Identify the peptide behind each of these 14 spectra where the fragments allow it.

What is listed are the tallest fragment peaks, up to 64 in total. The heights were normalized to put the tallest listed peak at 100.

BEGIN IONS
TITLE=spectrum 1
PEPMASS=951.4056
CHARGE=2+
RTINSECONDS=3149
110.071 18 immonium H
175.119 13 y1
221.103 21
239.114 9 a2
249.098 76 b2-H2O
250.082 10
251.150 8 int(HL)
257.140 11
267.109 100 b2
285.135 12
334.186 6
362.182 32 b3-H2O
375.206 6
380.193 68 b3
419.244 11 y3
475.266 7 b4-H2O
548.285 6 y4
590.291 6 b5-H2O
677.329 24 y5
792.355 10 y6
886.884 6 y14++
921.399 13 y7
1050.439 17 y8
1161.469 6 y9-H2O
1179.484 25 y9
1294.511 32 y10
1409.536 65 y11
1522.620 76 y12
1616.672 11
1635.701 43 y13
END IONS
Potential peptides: {"EHLLDDEEEDEEIMR": "99%"}
Observed mass: 1900.797 Da

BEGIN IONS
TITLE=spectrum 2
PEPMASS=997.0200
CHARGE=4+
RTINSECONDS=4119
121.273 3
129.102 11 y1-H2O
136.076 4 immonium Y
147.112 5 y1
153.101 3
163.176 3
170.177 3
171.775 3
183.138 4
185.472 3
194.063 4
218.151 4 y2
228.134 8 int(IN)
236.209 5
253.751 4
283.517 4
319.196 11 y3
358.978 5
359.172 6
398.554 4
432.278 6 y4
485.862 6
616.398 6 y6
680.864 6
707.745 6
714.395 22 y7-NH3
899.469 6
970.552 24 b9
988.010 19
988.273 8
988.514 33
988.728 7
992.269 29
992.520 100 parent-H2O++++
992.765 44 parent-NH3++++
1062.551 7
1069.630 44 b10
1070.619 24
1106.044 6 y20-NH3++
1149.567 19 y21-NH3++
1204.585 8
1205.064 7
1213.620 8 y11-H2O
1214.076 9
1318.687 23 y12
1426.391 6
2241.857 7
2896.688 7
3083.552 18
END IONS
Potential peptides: {"KLDVLSNSLVINM(ox)VQSSYSTC(cam)VLVSEENKDAIITAK": "60%"}
Observed mass: 3984.051 Da

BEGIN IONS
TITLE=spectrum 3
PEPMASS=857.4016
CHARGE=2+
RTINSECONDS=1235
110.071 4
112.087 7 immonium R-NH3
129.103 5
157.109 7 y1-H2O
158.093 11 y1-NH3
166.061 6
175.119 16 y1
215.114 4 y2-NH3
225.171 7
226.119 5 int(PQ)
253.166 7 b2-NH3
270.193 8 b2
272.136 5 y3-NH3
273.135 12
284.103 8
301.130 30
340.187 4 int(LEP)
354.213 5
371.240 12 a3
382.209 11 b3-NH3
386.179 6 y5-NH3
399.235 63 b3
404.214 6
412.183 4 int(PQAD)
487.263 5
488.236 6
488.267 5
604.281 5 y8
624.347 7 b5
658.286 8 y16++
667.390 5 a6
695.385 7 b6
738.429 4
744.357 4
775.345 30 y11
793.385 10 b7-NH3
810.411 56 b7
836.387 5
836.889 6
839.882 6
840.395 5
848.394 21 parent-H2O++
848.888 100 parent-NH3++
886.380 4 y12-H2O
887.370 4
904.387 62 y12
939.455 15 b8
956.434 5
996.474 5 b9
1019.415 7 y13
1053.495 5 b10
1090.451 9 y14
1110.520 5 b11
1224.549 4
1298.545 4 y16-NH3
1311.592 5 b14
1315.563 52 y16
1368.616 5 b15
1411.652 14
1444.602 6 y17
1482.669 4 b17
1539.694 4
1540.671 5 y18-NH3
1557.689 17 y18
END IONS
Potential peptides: {"RLEPQADEGGGGGSGGGGR": "99%"}
Observed mass: 1712.789 Da

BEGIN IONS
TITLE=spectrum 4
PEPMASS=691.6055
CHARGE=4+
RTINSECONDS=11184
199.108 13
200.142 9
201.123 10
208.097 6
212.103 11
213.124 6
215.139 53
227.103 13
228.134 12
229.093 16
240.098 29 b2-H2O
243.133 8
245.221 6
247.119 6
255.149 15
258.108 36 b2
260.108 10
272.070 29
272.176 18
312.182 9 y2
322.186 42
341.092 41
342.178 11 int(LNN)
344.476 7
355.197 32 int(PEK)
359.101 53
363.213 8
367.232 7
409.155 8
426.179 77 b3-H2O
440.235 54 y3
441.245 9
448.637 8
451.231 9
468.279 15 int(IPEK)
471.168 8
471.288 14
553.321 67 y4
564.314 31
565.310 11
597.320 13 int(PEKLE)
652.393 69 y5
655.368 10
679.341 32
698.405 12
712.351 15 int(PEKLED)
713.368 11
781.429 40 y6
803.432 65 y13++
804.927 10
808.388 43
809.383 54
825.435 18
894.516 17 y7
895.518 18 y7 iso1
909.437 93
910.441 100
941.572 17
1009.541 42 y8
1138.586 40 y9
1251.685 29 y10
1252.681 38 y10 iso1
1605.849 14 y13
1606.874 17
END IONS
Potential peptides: {"EQWLNNMQIPEKLEDLEVIQHR isolated at M+1": "80%"}
Observed mass: 2762.393 Da (M+1 peak)

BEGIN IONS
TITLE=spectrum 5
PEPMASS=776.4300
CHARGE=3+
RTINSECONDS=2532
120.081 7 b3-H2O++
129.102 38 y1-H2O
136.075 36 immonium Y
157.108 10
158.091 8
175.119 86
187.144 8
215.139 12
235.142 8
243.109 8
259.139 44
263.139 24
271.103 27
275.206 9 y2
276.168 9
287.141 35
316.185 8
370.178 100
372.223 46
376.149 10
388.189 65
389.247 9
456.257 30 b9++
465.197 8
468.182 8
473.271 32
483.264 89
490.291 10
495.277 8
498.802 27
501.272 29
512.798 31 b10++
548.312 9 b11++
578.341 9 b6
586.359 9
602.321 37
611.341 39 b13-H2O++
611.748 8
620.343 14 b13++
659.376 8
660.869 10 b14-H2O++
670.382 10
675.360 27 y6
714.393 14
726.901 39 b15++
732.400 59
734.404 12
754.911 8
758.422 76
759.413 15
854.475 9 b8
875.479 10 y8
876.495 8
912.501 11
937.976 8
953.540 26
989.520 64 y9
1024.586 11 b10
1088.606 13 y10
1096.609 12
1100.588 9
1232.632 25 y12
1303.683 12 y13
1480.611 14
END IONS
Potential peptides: {"KAGLAHLYGIAGSVNVTGDEVKK": "90%"}
Observed mass: 2326.268 Da

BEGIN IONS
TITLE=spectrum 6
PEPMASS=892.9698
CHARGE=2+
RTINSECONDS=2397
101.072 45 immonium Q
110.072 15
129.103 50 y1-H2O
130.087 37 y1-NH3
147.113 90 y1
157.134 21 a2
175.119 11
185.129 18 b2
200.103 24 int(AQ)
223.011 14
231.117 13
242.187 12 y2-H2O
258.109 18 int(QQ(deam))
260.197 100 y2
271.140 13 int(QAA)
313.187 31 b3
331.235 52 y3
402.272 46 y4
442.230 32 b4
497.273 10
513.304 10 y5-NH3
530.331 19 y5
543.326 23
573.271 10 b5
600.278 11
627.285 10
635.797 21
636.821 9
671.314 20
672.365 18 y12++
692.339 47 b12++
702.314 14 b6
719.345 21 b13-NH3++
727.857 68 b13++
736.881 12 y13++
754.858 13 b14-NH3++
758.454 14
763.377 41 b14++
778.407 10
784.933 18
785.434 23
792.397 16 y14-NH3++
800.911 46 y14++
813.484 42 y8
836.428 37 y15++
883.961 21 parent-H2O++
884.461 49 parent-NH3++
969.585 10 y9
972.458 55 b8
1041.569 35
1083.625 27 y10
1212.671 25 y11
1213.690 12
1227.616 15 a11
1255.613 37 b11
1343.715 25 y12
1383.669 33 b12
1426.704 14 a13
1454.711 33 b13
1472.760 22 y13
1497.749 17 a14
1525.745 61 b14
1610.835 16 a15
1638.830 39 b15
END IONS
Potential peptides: {"LAQQ(deam)MENRPSVQAALK": "99%"}
Observed mass: 1783.925 Da

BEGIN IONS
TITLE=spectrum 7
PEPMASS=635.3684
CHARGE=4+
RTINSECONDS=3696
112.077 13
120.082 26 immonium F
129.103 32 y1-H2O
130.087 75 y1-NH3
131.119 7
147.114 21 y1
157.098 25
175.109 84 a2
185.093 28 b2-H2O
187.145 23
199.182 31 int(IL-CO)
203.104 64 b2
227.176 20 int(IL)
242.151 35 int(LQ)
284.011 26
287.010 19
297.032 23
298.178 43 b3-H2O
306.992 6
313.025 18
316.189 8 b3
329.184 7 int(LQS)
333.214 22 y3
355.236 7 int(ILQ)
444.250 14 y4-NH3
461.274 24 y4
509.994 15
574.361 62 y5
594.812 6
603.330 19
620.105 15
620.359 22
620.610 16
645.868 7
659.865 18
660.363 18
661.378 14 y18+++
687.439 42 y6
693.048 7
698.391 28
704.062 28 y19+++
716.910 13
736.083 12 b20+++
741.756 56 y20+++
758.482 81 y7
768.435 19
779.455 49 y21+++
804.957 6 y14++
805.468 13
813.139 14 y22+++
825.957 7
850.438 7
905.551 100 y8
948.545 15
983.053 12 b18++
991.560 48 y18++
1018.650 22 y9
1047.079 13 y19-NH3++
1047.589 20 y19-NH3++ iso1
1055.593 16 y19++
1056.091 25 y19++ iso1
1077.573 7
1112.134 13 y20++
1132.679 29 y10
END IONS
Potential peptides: {"TTILQSTGKNFSKNIFAILQSVK": "99%"}
Observed mass: 2537.444 Da

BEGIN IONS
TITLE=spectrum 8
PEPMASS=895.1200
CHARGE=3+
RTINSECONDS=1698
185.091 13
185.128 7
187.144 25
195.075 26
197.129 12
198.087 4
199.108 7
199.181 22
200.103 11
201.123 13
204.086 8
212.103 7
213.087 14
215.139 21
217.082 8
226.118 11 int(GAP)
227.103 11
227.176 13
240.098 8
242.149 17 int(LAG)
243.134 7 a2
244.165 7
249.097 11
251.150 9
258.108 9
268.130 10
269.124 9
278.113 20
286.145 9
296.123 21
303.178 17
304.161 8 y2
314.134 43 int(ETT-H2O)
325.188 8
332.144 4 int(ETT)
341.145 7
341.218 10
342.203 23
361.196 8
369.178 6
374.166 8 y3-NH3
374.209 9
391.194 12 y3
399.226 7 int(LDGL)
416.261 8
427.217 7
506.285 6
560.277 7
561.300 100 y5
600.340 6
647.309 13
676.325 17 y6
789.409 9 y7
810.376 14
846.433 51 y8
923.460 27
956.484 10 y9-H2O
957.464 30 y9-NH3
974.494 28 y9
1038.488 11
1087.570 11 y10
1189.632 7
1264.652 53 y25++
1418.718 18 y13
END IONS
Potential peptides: {"(ac)-LDQGGAPLAGTNKETTIQGLDGLSER": "90%"}
Observed mass: 2682.338 Da

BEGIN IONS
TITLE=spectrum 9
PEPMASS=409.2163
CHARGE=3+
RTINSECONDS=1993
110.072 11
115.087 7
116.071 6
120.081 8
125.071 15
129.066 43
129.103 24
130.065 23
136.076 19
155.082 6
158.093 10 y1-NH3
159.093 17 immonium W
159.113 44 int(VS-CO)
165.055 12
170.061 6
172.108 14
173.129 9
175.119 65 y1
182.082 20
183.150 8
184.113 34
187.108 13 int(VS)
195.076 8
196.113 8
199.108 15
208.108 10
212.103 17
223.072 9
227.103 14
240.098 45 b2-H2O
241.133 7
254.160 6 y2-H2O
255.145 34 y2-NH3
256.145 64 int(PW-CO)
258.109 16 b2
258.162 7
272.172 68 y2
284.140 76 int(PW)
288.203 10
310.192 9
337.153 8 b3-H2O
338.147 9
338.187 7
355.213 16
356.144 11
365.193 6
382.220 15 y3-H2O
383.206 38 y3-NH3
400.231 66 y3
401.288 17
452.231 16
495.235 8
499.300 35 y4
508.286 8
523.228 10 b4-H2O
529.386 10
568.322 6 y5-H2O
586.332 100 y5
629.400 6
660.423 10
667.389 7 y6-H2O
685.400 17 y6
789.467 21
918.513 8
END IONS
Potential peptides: {"EQPWVSVQPR": "99%"}
Observed mass: 1224.627 Da

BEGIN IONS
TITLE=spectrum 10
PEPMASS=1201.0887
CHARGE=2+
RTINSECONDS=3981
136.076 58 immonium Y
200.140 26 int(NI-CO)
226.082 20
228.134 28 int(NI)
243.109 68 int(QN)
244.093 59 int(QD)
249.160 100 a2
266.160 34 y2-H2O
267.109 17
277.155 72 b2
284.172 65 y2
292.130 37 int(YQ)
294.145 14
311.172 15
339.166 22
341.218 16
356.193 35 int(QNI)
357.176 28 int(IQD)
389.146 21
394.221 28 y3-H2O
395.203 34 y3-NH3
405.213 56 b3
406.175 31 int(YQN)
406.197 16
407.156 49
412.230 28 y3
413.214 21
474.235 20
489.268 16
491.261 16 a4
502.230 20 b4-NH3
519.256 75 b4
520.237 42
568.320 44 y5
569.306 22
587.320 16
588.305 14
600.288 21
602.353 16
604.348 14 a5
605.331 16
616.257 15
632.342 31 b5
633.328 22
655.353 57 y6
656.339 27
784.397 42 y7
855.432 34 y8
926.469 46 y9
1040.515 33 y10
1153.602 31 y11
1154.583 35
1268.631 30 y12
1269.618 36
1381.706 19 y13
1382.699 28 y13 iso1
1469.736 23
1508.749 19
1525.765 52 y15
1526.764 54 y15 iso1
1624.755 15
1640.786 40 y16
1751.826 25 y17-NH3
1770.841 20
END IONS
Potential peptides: {"IYQNIQDGSLDLNAAESGVQHK isolated at M+1": "30%", "IYQNIQ(deam)DGSLDLNAAESGVQHK": "25%", "IYQN(deam)IQDGSLDLNAAESGVQHK": "20%", "IYQ(deam)NIQDGSLDLNAAESGVQHK": "5%"}
Observed mass: 2400.163 Da (M+1 peak)

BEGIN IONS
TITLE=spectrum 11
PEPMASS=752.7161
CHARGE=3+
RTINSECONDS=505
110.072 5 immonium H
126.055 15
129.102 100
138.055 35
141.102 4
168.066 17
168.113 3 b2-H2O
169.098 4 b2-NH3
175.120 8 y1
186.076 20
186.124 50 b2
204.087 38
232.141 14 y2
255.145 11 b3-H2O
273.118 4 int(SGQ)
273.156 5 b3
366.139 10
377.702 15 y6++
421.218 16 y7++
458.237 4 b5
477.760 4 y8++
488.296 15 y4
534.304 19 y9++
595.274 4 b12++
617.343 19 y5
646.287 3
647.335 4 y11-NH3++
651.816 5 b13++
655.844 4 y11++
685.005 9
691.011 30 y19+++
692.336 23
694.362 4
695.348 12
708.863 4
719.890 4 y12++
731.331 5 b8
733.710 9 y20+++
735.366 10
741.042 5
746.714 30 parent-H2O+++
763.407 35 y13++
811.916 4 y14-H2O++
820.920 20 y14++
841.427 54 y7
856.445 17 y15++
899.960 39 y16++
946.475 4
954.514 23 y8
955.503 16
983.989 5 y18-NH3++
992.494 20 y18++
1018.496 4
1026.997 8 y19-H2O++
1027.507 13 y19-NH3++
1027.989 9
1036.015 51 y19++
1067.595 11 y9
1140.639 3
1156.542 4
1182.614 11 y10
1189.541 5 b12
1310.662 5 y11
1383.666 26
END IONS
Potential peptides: {"GKSGQSADSKQDLLSHEQKGR": "99%"}
Observed mass: 2255.126 Da

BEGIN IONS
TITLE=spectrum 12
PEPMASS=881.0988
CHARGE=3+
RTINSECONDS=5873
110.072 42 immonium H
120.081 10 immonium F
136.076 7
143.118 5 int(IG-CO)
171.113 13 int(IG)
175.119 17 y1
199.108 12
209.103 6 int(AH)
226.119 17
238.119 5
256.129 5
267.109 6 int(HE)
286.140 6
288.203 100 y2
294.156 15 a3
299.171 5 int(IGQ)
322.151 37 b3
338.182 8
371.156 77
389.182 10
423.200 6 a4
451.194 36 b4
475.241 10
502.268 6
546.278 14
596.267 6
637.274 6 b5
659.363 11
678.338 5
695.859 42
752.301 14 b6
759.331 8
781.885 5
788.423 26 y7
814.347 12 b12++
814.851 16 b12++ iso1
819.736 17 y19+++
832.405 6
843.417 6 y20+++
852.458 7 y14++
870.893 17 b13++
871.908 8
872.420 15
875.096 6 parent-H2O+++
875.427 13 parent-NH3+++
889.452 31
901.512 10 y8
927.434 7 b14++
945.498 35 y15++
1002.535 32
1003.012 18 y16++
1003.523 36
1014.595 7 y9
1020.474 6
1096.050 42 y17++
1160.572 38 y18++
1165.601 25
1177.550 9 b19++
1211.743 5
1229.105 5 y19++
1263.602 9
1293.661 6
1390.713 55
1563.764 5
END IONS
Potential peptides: {"(ac)-AAHEWDWFQREELIGQISDIR": "99%"}
Observed mass: 2640.275 Da

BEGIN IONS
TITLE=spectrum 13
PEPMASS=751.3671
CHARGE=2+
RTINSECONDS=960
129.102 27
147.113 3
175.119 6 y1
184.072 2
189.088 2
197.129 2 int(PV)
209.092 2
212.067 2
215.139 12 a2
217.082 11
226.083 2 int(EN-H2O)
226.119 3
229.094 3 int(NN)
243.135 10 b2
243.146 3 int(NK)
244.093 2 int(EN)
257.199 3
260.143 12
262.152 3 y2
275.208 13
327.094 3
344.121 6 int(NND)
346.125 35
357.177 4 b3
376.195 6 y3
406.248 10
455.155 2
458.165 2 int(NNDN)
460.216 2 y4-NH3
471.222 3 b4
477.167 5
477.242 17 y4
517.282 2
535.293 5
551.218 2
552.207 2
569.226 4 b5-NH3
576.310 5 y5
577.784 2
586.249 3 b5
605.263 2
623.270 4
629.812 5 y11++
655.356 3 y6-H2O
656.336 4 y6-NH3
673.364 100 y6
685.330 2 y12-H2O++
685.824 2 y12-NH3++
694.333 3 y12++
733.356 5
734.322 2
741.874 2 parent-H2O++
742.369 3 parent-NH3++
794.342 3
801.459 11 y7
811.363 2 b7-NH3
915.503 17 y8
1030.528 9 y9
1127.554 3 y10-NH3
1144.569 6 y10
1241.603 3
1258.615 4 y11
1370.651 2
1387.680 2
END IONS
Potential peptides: {"LENNDNKPVTNSR isolated at M+1": "90%"}
Observed mass: 1500.720 Da (M+1 peak)

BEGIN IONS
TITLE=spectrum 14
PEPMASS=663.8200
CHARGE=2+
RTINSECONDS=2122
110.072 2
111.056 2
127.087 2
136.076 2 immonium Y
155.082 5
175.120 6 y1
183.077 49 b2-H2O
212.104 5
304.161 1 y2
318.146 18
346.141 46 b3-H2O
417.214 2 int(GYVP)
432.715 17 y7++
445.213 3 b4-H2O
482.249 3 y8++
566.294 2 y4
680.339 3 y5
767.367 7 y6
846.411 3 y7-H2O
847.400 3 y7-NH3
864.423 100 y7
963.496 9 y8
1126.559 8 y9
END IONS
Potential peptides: {"(ac)-TGYVPSNYVER": "99%"}
Observed mass: 1325.625 Da

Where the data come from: Sample source (organism): Homo sapiens. Digestion enzyme: trypsin. Note that fragmentation was by HCD.